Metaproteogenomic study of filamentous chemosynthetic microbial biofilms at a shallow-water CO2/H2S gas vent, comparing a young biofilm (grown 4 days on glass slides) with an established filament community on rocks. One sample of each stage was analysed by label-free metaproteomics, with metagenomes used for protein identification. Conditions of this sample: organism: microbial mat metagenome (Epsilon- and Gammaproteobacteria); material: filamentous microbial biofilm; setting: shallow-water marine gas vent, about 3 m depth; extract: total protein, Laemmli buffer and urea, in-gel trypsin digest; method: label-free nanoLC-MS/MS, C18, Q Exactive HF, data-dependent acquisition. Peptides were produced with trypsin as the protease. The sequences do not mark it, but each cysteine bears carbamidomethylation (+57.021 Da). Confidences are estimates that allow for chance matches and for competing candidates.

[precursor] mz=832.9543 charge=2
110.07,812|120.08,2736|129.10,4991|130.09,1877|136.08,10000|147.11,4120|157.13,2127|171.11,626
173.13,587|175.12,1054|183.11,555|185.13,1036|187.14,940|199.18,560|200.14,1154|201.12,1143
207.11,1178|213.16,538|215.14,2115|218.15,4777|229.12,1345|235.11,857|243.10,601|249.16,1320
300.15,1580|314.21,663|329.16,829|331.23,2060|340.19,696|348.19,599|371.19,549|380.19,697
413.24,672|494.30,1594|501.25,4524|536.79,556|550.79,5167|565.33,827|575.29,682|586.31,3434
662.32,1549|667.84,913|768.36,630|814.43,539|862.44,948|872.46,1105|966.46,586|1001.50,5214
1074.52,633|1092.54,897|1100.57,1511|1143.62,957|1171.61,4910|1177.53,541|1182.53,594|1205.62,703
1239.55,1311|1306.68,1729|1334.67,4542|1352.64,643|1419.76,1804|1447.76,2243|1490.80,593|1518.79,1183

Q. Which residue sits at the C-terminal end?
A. Lysine [K].

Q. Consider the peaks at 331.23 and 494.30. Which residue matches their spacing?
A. The gap comes to 163.07. The residue that fits is tyrosine (Y), residue mass 163.06.

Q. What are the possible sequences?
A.
1. GRDFVSPIEVAYIAK (prob. 99%)

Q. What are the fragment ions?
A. imm. F at 120.08 | y1-H2O+ at 129.10 | y1-NH3+ at 130.09 | imm. Y at 136.08 | y1+ at 147.11 | internal IA-CO at 157.13 | internal VA at 171.11 | internal IA at 185.13 | y2-H2O+ at 200.14 | y2-NH3+ at 201.12 | internal AY-CO at 207.11 | y2+ at 218.15 | internal EV at 229.12 | internal AY at 235.11 | internal EVA at 300.15 | y3-NH3+ at 314.21 | b3+ at 329.16 | y3+ at 331.23 | internal PIE at 340.19 | internal AYI at 348.19 | b7-H2O++ at 371.19 | b7++ at 380.19 | internal IEVA at 413.24 | y4+ at 494.30 | b9++ at 501.25 | b10++ at 550.79 | y5+ at 565.33 | b5+ at 575.29 | b11++ at 586.31 | b6+ at 662.32 | b12++ at 667.84 | b8+ at 872.46 | b9+ at 1001.50 | b10+ at 1100.57 | a11+ at 1143.62 | b11+ at 1171.61 | a12+ at 1306.68 | b12+ at 1334.67 | a13+ at 1419.76 | b13+ at 1447.76 | a14+ at 1490.80 | b14+ at 1518.79

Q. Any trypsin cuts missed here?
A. 1, on the C-terminal side of R2.

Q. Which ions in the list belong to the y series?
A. y1, y2, y3, y4 and y5.